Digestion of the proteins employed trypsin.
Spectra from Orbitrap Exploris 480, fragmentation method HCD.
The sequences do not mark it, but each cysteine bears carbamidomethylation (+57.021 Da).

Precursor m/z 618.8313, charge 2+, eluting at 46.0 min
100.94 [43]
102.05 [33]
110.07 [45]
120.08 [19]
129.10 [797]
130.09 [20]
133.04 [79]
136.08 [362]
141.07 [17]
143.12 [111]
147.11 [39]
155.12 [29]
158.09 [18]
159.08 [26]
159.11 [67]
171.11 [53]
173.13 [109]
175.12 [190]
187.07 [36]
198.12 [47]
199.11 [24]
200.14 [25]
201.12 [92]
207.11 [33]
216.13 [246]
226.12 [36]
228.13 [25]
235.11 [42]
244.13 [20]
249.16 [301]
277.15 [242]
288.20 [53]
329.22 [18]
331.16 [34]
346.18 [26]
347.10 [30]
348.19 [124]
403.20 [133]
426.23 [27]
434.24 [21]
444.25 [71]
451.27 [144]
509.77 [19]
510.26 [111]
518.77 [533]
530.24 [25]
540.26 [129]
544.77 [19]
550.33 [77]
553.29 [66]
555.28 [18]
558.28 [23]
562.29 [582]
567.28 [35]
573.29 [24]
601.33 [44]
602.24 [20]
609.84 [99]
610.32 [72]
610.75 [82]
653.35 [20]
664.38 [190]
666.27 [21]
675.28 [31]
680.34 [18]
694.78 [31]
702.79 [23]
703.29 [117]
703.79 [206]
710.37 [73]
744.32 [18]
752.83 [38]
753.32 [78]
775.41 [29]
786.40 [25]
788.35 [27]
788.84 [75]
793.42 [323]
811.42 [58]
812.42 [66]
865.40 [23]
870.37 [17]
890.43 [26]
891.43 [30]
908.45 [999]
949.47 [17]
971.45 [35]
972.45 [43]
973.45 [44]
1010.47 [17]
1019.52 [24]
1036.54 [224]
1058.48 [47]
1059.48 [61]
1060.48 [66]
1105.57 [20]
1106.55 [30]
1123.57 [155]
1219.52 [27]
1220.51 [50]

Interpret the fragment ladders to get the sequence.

The uncharged mass of the precursor at m/z 618.8313 (2+) is 1235.648 Da.

We read the y series from the C-terminus, starting from water plus a proton (19.018):
y1 175.12: +156.10 = R
y2 288.20: +113.08 = L/I
y3 451.27: +163.07 = Y
y4 550.33: +99.06 = V
y5 664.38: +114.05 = N
y6 793.42: +129.04 = E
y7 908.45: +115.03 = D
y8 1036.54: +128.09 = K
y9 1123.57: +87.03 = S
Last y ion to MH+: 113.09 = L/I

b ladder, read from the N-terminal end, beginning with a proton (1.007):
b2 201.12: +200.11 = a gap that fits L/I + S, or T + V (order open)
b3 329.22: +128.10 = K
b4 444.25: +115.03 = D
b5 573.29: +129.04 = E
b7 786.40: +213.11 = a gap that fits G + R, or N + V (order open)
b8 949.47: +163.07 = Y
Delta mass, final b ion to full peptide (MH+ minus water): 269.17 = a gap that fits L/I + R (order open)

Answer: the peptide is LSKDENVYLR, with calculated mass 1235.651 Da. Caveat: nothing in these steps tells L from I.

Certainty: confident
Fragment annotation: imm E at 102.05; imm Y at 136.08; y1-17 at 158.09; a2 at 173.13; y1 at 175.12; int. SK-18 at 198.12; b2 at 201.12; int. SK at 216.13; int. KD at 244.13; int. YL-28 at 249.16; int. YL at 277.15; y2 at 288.20; b3 at 329.22; int. SKD at 331.16; b4-18 at 426.23; y3-17 at 434.24; b4 at 444.25; y3 at 451.27; y8-18^2 at 509.77; y8-17^2 at 510.26; y8^2 at 518.77; y4 at 550.33; y9-18^2 at 553.29; b5-18 at 555.28; y9^2 at 562.29; b5 at 573.29; precursor-17^2 at 610.32; y5 at 664.38; y6-18 at 775.41; b7 at 786.40; y6 at 793.42; y7-18 at 890.43; y7 at 908.45; b8 at 949.47; y8-17 at 1019.52; y8 at 1036.54; y9-18 at 1105.57; y9-17 at 1106.55; y9 at 1123.57